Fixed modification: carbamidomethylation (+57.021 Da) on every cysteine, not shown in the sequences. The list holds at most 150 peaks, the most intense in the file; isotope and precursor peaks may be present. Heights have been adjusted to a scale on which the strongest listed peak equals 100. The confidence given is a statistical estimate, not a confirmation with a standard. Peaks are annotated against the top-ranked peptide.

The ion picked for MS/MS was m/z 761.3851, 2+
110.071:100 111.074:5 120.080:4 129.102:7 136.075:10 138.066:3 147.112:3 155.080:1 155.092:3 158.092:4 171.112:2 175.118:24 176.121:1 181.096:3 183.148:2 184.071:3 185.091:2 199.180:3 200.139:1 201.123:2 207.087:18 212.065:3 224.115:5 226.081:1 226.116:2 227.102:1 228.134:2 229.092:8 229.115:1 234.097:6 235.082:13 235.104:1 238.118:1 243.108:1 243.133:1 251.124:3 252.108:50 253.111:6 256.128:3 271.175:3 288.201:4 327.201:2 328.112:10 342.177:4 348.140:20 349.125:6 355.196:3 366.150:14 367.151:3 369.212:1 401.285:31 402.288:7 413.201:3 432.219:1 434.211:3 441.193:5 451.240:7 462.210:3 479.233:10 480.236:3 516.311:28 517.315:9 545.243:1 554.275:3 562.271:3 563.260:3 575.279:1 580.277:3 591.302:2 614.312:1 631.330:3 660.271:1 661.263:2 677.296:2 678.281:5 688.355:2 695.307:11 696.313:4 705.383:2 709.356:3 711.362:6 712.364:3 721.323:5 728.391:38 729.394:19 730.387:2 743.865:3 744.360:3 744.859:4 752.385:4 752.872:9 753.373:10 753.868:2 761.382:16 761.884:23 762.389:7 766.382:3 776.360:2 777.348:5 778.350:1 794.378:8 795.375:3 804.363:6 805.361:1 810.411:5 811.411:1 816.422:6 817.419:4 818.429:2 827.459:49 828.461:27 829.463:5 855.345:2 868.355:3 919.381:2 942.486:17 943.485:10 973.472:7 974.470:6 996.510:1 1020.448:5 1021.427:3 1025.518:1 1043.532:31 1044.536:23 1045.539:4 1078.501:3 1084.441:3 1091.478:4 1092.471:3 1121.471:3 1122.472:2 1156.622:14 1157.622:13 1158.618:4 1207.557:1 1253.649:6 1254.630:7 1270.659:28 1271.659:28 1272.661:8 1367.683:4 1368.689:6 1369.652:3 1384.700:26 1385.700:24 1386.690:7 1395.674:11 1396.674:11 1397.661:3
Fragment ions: 175.12 -> y1, 288.20 -> y2, 401.29 -> y3, 516.31 -> y4, 728.39 -> y6, 827.46 -> y7, 942.49 -> y8, 1043.53 -> y9, 1156.62 -> y10, 1270.66 -> y11, 1384.70 -> y12, 252.11 -> b2, 366.15 -> b3, 479.23 -> b4, 580.28 -> b5, 695.31 -> b6, 794.38 -> b7, 1121.47 -> b10, 158.09 -> y1-NH3, 271.18 -> y2-NH3, 614.31 -> y5-NH3, 711.36 -> y6-NH3, 1025.52 -> y9-H2O, 1367.68 -> y12-NH3, 234.10 -> b2-H2O, 235.08 -> b2-NH3, 348.14 -> b3-H2O, 349.13 -> b3-NH3, 462.21 -> b4-NH3, 562.27 -> b5-H2O, 563.26 -> b5-NH3, 677.30 -> b6-H2O, 678.28 -> b6-NH3, 776.36 -> b7-H2O, 777.35 -> b7-NH3, 224.12 -> a2, 451.24 -> a4, 766.38 -> a7, 752.39 -> prec-H2O^2+, 752.87 -> prec-NH3^2+, 761.38 -> prec^2+, 200.14 -> internal-NL-CO, 201.12 -> internal-DI-CO, 228.13 -> internal-NL, 229.09 -> internal-NN, 229.12 -> internal-DI, 328.11 -> internal-PDD, 342.18 -> internal-NNL, 413.20 -> internal-TDVP, 441.19 -> internal-PDDI, 554.28 -> internal-PDDIL, 110.07 -> imm H, 111.07 -> imm H isotope, 176.12 -> y1 isotope, 253.11 -> b2 isotope, 367.15 -> b3 isotope, 402.29 -> y3 isotope, 480.24 -> b4 isotope, 517.32 -> y4 isotope, 696.31 -> b6 isotope, 712.36 -> y6-NH3 isotope, 729.39 -> y6 isotope, 753.37 -> prec-NH3^2+ isotope, 753.87 -> prec-NH3^2+ 2nd isotope, 761.88 -> prec^2+ isotope, 762.39 -> prec^2+ 2nd isotope, 778.35 -> b7-NH3 isotope, 795.38 -> b7 isotope, 828.46 -> y7 isotope, 829.46 -> y7 2nd isotope, 943.49 -> y8 isotope, 1044.54 -> y9 isotope, 1045.54 -> y9 2nd isotope, 1122.47 -> b10 isotope, 1157.62 -> y10 isotope, 1158.62 -> y10 2nd isotope, 1271.66 -> y11 isotope, 1272.66 -> y11 2nd isotope, 1368.69 -> y12-NH3 isotope, 1385.70 -> y12 isotope
Interpretation: HNNLTDVPDDILR, 99%
Theoretical neutral mass: 1520.7583 Da | Error: -1.8 ppm | Backbone bonds with an ion: 11 of 12 | Species: Mytilus edulis | Order not fixed by the main ion series: P8-D9
Likely co-fragmented peptide: IPSAVGYQPTLATDM[+15.9949]GTMQER (3+), giving 369.21 -> b4, 432.22 -> y3, 721.32 -> y6, 816.42 -> b8, 868.36 -> y7, 1084.44 -> y9

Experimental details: Organism(s): Mytilus edulis. Recorded for this sample: material: digestive gland mitochondria; extract: phosphoprotein enrichment; treatment: hypoxia-reoxygenation (10 min anoxia, 15 min reoxygenation). Digest: trypsin. Spectra from Q Exactive.